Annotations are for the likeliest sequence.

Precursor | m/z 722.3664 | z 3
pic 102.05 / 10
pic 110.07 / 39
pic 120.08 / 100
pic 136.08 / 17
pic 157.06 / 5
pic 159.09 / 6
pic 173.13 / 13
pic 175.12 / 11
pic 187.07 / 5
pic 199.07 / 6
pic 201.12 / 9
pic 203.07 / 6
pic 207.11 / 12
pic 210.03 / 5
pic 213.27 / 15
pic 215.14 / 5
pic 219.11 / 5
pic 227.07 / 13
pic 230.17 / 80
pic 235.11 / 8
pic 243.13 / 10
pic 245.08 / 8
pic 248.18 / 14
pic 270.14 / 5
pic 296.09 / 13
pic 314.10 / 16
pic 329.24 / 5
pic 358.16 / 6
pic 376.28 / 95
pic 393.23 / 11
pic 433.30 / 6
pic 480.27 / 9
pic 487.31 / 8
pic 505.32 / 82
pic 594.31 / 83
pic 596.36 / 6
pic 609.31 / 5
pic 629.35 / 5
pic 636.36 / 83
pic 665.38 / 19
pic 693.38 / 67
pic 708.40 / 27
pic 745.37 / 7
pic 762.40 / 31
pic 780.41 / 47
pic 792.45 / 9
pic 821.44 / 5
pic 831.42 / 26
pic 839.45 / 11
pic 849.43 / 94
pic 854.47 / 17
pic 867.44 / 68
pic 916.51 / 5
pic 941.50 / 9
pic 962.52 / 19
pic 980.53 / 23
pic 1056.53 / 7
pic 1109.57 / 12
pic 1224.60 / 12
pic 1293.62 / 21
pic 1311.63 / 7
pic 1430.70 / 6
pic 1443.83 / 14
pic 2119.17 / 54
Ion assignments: 120.08 imm. F; 376.28 y1; 849.43 b6-H2O; 636.36 y3; 594.31 b3; 505.32 y2; 230.17 cleaved tag; 867.44 b6; 693.38 b4; 780.41 b5; 762.40 b5-H2O; 980.53 b7; 1293.62 b10-H2O; 665.38 a4; 962.52 b7-H2O; 854.47 y5; 136.08 imm. Y; 173.13 int(SI-CO); 227.07 int(ED-H2O); 1224.60 b9; 1109.57 b8; 207.11 int(SF-CO); 839.45 a6; 393.23 b1; 102.05 imm. E; 243.13 int(IE); 480.27 b2; 201.12 int(SI); 941.50 y6; 235.11 int(SF); 487.31 y2-H2O; 245.08 int(ED); 1056.53 y7; 1311.63 b10; 358.16 int(IED); 203.07 int(DS); 219.11 int(FA); 215.14 int(IE-CO)
Matches:
#1 (+229.16)-YSNVSSIEDSFAMEK(+229.16)	99%
Elemental formula: C89[13C]8H151N19[15N]2O32S
Precursor mass error: +0.5 ppm
Protein's organism: Homo sapiens
Observed mass: 2164.077 Da
Residues the ladder does not order: F11-A12

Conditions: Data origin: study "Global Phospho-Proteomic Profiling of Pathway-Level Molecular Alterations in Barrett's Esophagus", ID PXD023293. Taxon: Homo sapiens. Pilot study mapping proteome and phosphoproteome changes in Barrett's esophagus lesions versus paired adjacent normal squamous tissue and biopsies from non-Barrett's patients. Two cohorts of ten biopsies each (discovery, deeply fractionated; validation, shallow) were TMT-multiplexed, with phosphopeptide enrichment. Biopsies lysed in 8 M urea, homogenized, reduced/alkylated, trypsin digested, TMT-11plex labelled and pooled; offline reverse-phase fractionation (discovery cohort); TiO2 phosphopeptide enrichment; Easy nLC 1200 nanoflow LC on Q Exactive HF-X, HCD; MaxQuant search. Enzyme: trypsin. The peptides were measured on Q Exactive HF-X. Fragment peaks have been charge-reduced to 1+ wherever their charge could be determined.